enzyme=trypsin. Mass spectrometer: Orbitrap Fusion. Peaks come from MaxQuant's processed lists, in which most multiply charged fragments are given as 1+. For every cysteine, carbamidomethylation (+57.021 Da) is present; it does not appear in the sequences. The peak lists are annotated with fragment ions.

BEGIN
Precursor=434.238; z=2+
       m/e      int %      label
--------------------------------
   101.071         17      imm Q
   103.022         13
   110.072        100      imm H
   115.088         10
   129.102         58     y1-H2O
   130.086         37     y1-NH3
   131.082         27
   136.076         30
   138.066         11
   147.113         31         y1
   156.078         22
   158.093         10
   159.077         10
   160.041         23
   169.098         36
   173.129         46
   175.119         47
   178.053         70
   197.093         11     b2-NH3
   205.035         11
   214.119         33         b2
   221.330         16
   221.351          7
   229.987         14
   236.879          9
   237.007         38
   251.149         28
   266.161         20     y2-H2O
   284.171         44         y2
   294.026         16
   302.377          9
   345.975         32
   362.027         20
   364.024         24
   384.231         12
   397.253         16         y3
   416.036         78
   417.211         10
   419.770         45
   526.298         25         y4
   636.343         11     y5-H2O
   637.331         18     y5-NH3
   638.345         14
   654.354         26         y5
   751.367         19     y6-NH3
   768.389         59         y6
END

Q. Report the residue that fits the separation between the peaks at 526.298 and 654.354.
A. The residue mass of glutamine (Q) is 128.059, which matches the gap of 128.056.

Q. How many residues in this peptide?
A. Residues: 7.

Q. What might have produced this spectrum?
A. VNQELHK, 0.99

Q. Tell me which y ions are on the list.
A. y1, y2, y3, y4, y5 and y6.